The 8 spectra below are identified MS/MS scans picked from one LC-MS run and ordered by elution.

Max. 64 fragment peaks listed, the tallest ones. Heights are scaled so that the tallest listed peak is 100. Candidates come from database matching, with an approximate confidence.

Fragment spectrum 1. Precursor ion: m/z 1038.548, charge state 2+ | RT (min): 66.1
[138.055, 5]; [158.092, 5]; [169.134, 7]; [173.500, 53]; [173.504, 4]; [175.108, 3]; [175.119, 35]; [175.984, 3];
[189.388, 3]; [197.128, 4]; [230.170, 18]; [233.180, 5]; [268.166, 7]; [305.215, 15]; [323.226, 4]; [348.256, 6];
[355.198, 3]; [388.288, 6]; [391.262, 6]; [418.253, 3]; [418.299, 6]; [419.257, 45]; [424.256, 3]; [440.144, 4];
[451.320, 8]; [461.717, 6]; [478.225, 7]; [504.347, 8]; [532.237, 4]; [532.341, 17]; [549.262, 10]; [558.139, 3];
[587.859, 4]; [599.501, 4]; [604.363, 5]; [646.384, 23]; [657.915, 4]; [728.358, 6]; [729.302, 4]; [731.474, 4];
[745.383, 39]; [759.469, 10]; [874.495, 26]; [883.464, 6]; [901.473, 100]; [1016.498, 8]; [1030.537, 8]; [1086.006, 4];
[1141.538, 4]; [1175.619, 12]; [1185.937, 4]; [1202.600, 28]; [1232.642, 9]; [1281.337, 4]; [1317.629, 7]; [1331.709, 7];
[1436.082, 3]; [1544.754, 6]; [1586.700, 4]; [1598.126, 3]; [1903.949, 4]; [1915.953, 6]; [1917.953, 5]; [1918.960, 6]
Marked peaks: y(1) +R (175.119) | y(4) +STD (478.225) | y(5) +A (549.262) | y(7) +PV (745.383) | y(9) +GV (901.473) | y(10) +D (1016.498) | y(12) +SV (1202.600) | y(13) +D (1317.629) | y(15) +NL (1544.754) | b(1) +(tmtpro)-N (419.257) | b(2) +I (532.341) | b(3) +N (646.384) | b(4) +L (759.469) | b(5) +D (874.495) | b(8) +SVD (1175.619) | b(9) +G (1232.642) | b(10) +V (1331.709) | y(1)-NH3 (158.092) | y(5)-NH3 (532.237) | y(7)-NH3 (728.358) | y(9)-H2O (883.464) | a(1) (391.262) | a(2) (504.347) | a(4) (731.474) | VP-CO internal (169.134) | VP internal (197.128) | PVA internal (268.166) | PVAS internal (355.198) | tag ion (305.215)
Ranking: {"(tmtpro)-NINLDSVDGVPVASTDR": 0.99}
Modifications: a TMTpro tag on the N-terminus; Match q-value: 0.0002; Organism: Rattus norvegicus; Order not shown by the fragments: S6-V7, P11-V12, S14-D16

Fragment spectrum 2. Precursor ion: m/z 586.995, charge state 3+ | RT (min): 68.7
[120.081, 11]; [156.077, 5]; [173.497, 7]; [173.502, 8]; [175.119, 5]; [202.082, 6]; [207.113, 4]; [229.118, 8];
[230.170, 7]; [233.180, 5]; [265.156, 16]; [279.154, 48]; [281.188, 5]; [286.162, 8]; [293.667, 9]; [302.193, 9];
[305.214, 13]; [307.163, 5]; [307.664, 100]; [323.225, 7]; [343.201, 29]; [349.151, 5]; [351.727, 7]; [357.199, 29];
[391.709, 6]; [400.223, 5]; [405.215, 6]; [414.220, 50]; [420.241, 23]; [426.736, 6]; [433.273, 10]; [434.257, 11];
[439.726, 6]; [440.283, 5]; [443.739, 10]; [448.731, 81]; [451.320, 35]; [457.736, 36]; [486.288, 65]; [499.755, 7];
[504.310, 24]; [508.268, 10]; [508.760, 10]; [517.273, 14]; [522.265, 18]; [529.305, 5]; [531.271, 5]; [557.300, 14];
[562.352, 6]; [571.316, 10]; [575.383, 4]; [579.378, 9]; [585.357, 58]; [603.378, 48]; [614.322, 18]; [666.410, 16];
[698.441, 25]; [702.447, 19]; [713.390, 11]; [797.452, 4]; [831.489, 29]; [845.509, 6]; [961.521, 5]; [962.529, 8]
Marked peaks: y(1) +K(tmtpro) (451.320) | y(2) +Q (579.378) | y(3) +S (666.410) | y(4) +M (797.452) | b(1) +(tmtpro)-Q (433.273) | b(2) +A (504.310) | b(3) +V (603.378) | b(4) +V (702.447) | b(5) +E (831.489) | b(6) +M (962.529) | y(2)-NH3 (562.352) | a(3) (575.383) | tag ion (305.214)
Ranking: {"(tmtpro)-QAVVEMMSQK(tmtpro)": 0.99}
Modifications: a TMTpro tag on the N-terminus and a TMTpro tag on K10; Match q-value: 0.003; Organism: Rattus norvegicus; Order not shown by the fragments: none

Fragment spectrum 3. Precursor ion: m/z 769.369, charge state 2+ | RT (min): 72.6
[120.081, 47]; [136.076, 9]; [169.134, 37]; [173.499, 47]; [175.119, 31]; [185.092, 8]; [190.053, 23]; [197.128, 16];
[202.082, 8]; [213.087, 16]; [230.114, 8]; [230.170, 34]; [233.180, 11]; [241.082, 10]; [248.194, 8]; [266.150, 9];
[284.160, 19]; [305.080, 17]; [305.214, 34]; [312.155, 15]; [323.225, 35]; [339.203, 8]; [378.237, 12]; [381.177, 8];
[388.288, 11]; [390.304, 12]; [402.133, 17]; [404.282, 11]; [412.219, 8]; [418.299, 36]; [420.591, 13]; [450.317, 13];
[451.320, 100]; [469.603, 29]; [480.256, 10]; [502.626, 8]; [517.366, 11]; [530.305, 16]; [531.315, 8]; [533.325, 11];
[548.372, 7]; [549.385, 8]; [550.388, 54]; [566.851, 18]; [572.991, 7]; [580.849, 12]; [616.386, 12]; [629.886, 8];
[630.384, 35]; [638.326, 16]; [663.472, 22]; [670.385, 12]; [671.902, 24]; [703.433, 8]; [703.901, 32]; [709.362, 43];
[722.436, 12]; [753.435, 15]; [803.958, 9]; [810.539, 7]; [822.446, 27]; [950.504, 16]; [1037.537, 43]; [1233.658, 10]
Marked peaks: y(1) +R (175.119) | y(4) +GTF (480.256) | y(6) +SA (638.326) | y(7) +A (709.362) | y(8) +L (822.446) | y(9) +Q (950.504) | y(10) +S (1037.537) | y(12) +PV (1233.658) | b(1) +(ac)-M(ox) (190.053) | b(2) +D (305.080) | b(3) +P (402.133) | b(2)-CH4SO (241.082) | ASA internal (230.114) | PVS-H2O internal (266.150) | PVS internal (284.160) | DPV internal (312.155) | PVSQ internal (412.219) | Imm-F (120.081)
Ranking: {"(ac)-M(ox)DPVSQLASAGTFR": 0.99}
Modifications: acetylation on the N-terminus and oxidation on M1; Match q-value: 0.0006; Organism: Rattus norvegicus; Order not shown by the fragments: S9-A10, G11-F13

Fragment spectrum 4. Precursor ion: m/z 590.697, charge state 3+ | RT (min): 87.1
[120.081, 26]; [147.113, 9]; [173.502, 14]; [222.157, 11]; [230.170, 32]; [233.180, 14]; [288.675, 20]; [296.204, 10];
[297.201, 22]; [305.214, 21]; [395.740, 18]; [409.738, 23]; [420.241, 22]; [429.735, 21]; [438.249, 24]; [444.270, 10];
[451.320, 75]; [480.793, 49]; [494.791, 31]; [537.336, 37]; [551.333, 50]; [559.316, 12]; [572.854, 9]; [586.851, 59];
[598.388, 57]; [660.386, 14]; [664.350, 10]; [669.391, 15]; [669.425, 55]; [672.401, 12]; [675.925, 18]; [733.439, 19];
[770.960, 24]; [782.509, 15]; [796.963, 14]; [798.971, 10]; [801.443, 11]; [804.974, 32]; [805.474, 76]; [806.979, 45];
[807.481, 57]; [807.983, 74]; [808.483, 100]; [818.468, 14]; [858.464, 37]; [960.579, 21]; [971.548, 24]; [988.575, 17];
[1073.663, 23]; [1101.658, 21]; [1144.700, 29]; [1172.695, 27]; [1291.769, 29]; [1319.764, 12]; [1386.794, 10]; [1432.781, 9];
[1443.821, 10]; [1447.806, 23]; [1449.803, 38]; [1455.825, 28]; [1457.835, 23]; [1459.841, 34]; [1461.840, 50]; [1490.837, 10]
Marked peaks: y(1) +K(tmtpro) (451.320) | y(2) +F (598.388) | y(3) +A (669.425) | y(4) +L (782.509) | y(9)²⁺ (675.925) | b(1) +(tmtpro)-D (420.241) | b(2)²⁺ +R (288.675) | b(4) +LE (818.468) | b(4)²⁺ (409.738) | b(5)²⁺ +G (438.249) | b(6) +L (988.575) | b(6)²⁺ (494.791) | b(7) +L (1101.658) | b(7)²⁺ (551.333) | b(8) +A (1172.695) | b(8)²⁺ (586.851) | b(9) +F (1319.764) | b(9)²⁺ (660.386) | b(2)-NH3 (559.316) | b(3)-NH3 (672.401) | b(4)-NH3 (801.443) | b(5)-NH3 (858.464) | b(5)-NH3²⁺ (429.735) | b(6)-NH3 (971.548) | a(6) (960.579) | a(7) (1073.663) | a(8) (1144.700) | a(9) (1291.769) | Imm-F (120.081) | tag ion (305.214)
Ranking: {"(tmtpro)-DRLEGLLAFK(tmtpro)": 0.99}
Modifications: a TMTpro tag on the N-terminus and a TMTpro tag on K10; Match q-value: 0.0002; Organism: Rattus norvegicus; Order not shown by the fragments: L3-E4

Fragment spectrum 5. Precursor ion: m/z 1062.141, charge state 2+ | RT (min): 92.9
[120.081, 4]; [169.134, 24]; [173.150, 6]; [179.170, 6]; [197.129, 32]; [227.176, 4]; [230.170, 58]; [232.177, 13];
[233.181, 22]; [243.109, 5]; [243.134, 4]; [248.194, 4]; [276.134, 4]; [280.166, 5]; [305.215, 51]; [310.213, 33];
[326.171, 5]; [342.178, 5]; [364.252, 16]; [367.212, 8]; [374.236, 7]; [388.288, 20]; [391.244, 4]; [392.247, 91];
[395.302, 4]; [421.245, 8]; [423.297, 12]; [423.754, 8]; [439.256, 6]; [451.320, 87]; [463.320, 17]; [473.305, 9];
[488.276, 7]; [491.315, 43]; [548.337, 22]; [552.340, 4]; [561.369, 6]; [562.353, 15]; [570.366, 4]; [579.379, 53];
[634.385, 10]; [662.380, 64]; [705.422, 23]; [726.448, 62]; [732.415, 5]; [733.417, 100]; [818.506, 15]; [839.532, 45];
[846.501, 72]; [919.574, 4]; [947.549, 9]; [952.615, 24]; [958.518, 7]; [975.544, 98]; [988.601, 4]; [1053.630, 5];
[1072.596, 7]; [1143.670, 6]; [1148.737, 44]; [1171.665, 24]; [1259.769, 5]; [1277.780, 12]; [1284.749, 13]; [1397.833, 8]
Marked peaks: y(1) +K(tmtpro) (451.320) | y(2) +Q (579.379) | y(3) +F (726.448) | y(4) +L (839.532) | y(5) +I (952.615) | y(7) +PV (1148.737) | y(8) +E (1277.780) | b(1) +(tmtpro)-S (392.247) | b(2) +V (491.315) | b(3) +G (548.337) | b(4) +N (662.380) | b(5) +A (733.417) | b(6) +I (846.501) | b(7) +E (975.544) | b(8) +P (1072.596) | b(9) +V (1171.665) | b(10) +I (1284.749) | b(11) +L (1397.833) | y(2)-H2O (561.369) | y(2)-NH3 (562.353) | y(8)-H2O (1259.769) | b(2)-H2O (473.305) | b(7)-NH3 (958.518) | a(1) (364.252) | a(2) (463.320) | a(4) (634.385) | a(5) (705.422) | a(6) (818.506) | a(7) (947.549) | a(9) (1143.670) | parent-NH3²⁺ (1053.630) | PV-CO internal (169.134) | PV internal (197.129) | IL internal (227.176) | GNA internal (243.109) | IE internal (243.134) | FQ internal (276.134) | PVI internal (310.213) | EPV internal (326.171) | VGNA internal (342.178) | PVIL internal (423.297) | IEPV internal (439.256) | PVILF internal (570.366) | Imm-F (120.081) | tag ion (305.215)
Ranking: {"(tmtpro)-SVGNAIEPVILFQK(tmtpro)": 0.99}
Modifications: a TMTpro tag on the N-terminus and a TMTpro tag on K14; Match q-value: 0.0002; Organism: Rattus norvegicus; Order not shown by the fragments: none

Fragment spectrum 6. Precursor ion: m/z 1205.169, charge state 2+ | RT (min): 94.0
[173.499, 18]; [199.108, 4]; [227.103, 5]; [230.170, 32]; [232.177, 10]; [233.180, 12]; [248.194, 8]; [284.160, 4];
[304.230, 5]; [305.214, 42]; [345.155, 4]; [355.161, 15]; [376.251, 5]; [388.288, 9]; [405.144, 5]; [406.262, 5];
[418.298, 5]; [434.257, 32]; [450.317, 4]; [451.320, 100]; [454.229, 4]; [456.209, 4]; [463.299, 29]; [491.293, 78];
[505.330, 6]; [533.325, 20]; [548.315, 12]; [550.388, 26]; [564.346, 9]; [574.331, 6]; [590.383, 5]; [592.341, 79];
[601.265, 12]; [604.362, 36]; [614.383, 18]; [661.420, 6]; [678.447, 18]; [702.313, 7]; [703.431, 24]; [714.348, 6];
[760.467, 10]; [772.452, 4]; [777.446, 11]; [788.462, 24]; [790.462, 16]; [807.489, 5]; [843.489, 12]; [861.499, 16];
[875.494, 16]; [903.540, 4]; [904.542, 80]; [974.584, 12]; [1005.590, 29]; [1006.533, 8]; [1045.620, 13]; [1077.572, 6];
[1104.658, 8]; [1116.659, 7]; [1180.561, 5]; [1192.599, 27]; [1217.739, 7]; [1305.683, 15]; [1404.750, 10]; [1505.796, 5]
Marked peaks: y(1) +K(tmtpro) (451.320) | y(2) +V (550.388) | y(3) +Q (678.447) | y(4) +E (807.489) | y(5) +P (904.542) | y(6) +T (1005.590) | y(7) +V (1104.658) | y(8) +L (1217.739) | b(1) +(tmtpro)-W (491.293) | b(2) +T (592.341) | b(4) +PV (788.462) | b(5) +S (875.494) | b(6) +M (1006.533) | b(7) +A (1077.572) | b(8) +D (1192.599) | b(9) +L (1305.683) | b(10) +V (1404.750) | b(11) +T (1505.796) | y(3)-NH3 (661.420) | y(4)-NH3 (790.462) | b(2)-H2O (574.331) | a(1) (463.299) | a(2) (564.346) | a(4) (760.467) | TP internal (199.108) | PE internal (227.103) | PVS internal (284.160) | PEQ internal (355.161) | SMAD internal (405.144) | PEQV internal (454.229) | TPEQ internal (456.209) | PVSMAD internal (601.265) | tag ion (305.214)
Ranking: {"(tmtpro)-WTPVSMADLVTPEQVK(tmtpro)": 0.99}
Modifications: a TMTpro tag on the N-terminus and a TMTpro tag on K16; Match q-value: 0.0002; Organism: Rattus norvegicus; Order not shown by the fragments: P3-V4

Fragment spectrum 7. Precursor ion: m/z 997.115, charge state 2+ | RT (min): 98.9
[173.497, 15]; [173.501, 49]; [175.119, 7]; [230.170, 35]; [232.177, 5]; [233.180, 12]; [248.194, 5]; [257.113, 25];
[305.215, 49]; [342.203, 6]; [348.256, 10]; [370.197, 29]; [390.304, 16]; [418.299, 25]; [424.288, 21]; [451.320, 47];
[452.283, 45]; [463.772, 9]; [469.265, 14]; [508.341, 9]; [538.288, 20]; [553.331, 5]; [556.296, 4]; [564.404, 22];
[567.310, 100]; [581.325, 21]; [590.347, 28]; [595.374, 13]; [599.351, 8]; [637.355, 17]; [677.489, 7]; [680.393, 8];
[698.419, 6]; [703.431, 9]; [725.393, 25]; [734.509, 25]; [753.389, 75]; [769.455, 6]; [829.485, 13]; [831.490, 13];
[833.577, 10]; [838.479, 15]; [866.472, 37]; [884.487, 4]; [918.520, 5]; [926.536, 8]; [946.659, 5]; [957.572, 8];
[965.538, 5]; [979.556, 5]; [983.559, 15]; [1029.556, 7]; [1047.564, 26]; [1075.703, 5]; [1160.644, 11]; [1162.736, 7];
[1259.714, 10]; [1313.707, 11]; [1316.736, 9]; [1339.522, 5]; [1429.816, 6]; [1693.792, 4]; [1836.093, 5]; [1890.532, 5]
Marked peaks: y(1) +K(tmtpro) (451.320) | y(2) +L (564.404) | y(3) +L (677.489) | y(4) +G (734.509) | y(5) +V (833.577) | y(6) +I (946.659) | y(7) +E (1075.703) | y(8) +S (1162.736) | b(1) +(tmtpro)-I (418.299) | b(3) +GD (590.347) | b(4) +L (703.431) | b(5) +Q (831.490) | b(6) +S (918.520) | b(7) +E (1047.564) | b(8) +I (1160.644) | b(9) +V (1259.714) | b(10) +G (1316.736) | b(11) +L (1429.816) | b(7)-H2O (1029.556) | a(1) (390.304) | EIV internal (342.203) | tag ion (305.215)
Ranking: {"(tmtpro)-IGDLQSEIVGLLK(tmtpro)": 0.99}
Modifications: a TMTpro tag on the N-terminus and a TMTpro tag on K13; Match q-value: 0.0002; Order not shown by the fragments: G2-D3

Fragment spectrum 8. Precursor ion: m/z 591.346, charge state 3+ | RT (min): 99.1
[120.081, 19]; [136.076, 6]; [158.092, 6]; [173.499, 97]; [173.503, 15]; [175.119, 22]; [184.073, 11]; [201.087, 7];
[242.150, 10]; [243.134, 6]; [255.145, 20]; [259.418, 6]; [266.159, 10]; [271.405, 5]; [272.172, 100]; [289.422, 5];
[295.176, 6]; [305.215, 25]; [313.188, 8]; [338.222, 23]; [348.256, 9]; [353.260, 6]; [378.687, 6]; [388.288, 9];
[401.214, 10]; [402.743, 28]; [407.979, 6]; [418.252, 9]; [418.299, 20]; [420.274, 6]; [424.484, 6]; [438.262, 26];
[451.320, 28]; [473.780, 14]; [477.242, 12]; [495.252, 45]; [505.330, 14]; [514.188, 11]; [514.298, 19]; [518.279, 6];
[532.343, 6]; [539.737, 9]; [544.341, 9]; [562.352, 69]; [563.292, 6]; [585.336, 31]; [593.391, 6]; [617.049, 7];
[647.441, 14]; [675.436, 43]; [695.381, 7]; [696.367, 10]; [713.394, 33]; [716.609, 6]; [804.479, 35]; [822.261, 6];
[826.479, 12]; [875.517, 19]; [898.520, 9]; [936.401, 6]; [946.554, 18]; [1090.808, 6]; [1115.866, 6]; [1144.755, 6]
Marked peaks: y(1) +R (175.119) | y(2) +P (272.172) | y(3) +E (401.214) | y(4) +L (514.298) | y(5) +A (585.336) | y(6) +Q (713.394) | y(7) +L (826.479) | b(1) +(tmtpro)-L (418.299) | b(2) +S (505.330) | b(3) +G (562.352) | b(4) +L (675.436) | b(5) +E (804.479) | b(6) +A (875.517) | b(7) +A (946.554) | y(1)-NH3 (158.092) | y(2)-NH3 (255.145) | y(6)-H2O (695.381) | y(6)-NH3 (696.367) | b(3)-H2O (544.341) | a(4) (647.441) | EA internal (201.087) | LQ internal (242.150) | LE internal (243.134) | ALQ internal (313.188) | tag ion (305.215)
Ranking: {"(tmtpro)-LSGLEAALQALEPR": 0.99}
Modifications: a TMTpro tag on the N-terminus; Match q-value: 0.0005; Order not shown by the fragments: none

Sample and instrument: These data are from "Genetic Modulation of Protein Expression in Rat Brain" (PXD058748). The sample is from Rattus norvegicus. Sample conditions: material: whole brain. Proteins were proteolysed with trypsin. Spectra were recorded on Orbitrap Fusion using HCD fragmentation.